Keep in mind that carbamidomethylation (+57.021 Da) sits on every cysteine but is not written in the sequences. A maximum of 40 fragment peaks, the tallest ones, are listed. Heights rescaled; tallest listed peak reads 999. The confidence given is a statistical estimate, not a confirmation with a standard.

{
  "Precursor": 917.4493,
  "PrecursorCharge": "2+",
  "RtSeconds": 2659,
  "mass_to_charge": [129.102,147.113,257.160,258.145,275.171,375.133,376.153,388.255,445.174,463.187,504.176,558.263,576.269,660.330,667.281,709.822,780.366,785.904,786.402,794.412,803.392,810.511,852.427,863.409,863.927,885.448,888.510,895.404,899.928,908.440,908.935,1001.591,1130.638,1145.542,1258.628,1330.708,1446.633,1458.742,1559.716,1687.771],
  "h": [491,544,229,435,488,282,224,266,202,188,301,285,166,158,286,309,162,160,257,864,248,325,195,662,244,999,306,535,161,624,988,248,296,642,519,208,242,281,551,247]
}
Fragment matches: y1 +K (147.113) | y2 +Q (275.171) | y3 +L (388.255) | y7 (888.510) | y8 +I (1001.591) | y9 +E (1130.638) | y11 +AE (1330.708) | y13^2+ +QE (794.412) | b3 +MDQ (375.133) | b4 +E (504.176) | b11^2+ (667.281) | b12 +L (1446.633) | b13 +L (1559.716) | b13^2+ (780.366) | b14 +Q (1687.771) | y1-H2O (129.102) | y2-H2O (257.160) | y2-NH3 (258.145) | y13-NH3^2+ (785.904) | p-H2O^2+ (908.440) | p-NH3^2+ (908.935) | y13-NH3^2+ isotope (786.402)
Best hit: MDQEAEEIARCLLQK
Probability correct: 99%
Lower-ranked matches: -
PTMs: only the fixed ones
Molecular formula: C75H128N22O27S2
Precursor error: +4.3 ppm
Intensity explained: 57%
Backbone bonds with an ion: 10 of 14
Neutral mass: 1832.884 Da
Order not fixed by the main ion series: M1-D2, A5-E6, A9-C11

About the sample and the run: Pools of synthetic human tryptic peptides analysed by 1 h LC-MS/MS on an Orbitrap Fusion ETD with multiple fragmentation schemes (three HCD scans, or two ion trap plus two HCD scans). Conditions of this sample: run type: standard. Peptide fragmentation: HCD. Source: synthetic peptides.